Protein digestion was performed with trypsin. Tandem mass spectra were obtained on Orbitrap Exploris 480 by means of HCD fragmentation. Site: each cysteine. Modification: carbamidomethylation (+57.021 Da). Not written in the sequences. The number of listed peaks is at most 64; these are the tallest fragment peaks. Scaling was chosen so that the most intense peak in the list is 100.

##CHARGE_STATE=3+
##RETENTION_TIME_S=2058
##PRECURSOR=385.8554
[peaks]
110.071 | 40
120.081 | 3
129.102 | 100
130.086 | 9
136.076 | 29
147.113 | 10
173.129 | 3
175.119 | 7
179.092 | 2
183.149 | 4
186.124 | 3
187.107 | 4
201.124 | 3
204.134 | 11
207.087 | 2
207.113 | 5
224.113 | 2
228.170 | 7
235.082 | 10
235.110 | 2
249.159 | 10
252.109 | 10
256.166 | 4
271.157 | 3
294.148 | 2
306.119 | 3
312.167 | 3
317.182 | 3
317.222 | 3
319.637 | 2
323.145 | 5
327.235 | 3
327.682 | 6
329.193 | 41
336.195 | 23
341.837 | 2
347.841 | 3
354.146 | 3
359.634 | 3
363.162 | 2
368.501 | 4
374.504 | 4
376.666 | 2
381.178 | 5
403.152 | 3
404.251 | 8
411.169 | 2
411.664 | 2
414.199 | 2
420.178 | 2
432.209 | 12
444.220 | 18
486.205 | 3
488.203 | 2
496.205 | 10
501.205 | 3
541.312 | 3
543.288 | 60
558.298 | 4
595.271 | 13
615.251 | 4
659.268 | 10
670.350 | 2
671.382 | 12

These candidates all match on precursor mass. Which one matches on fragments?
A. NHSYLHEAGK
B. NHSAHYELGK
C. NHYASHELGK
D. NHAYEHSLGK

D
Number of matched b and y ions: 4 for A, 5 for B, 7 for C and 12 for D.

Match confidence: very high, 99%
Fragment annotation: 110.071 immonium H; 129.102 y1-H2O; 130.086 y1-NH3; 136.076 immonium Y; 147.113 y1; 186.124 y2-H2O; 187.107 y2-NH3; 204.134 y2; 224.113 a2; 235.082 b2-NH3; 252.109 b2; 271.157 y5++; 306.119 b3-NH3; 317.222 y3; 323.145 b3; 347.841 y9+++; 404.251 y4; 411.169 b7-H2O++; 411.664 b7-NH3++; 420.178 b7++; 444.220 y8-NH3++; 486.205 b4; 501.205 int. HAYE; 541.312 y5; 615.251 b5; 670.350 y6
Further peaks fit a co-eluting peptide: VKVDGPR, 2+, precursor 385.73. Ions: 175.119 y1; 228.170 b2; 327.235 b3; 329.193 y3; 543.288 y5; 671.382 y6